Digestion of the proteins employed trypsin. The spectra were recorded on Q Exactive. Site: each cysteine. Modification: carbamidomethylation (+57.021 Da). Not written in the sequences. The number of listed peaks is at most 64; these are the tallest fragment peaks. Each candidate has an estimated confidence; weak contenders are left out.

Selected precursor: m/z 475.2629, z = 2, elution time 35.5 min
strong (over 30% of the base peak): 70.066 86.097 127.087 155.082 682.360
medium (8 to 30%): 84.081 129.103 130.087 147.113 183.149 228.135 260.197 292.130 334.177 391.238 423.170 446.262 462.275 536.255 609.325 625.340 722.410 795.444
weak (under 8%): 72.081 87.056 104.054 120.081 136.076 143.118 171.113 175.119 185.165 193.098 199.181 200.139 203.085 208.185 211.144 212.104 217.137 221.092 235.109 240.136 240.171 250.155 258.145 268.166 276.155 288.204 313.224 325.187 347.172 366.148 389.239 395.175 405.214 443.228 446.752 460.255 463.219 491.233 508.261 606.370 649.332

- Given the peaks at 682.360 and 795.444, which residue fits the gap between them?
  That is a gap of 113.084, so it matches leucine or isoleucine (L/I) (residue mass 113.084).

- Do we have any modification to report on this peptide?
  No, none.

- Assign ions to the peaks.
  imm. L/I = 86.097, b2 = 155.082, a2 = 127.087, imm. P = 70.066, y6 = 682.360, y7 = 795.444, int. GYA = 292.130, y1 = 147.113, int. GYAM = 423.170, y2 = 260.197, y1-18 = 129.103, y4 = 462.275, int. PL-28 = 183.149, y3 = 391.238, y5 = 625.340, y1-17 = 130.087, imm. K-17 = 84.081, int. LGY = 334.177, y8^2 = 446.752, imm. Y = 136.076, int. LG-28 = 143.118, int. LGYA = 405.214, b3 = 268.166, int. GY = 221.092, a3 = 240.171, int. LG = 171.113, int. YAM = 366.148, b3-18 = 250.155, int. PL = 211.144, imm. M = 104.054, int. GY-28 = 193.098, b4 = 325.187, int. AM = 203.085, int. YA = 235.109

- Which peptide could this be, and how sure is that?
  GPLGYAMIK (0.99)
Another precursor seems to contribute: GGLLYGIEK [z=2] - b3 = 228.135, y2 = 276.155, y3 = 389.239, y4 = 446.262, y5 = 609.325, y6 = 722.410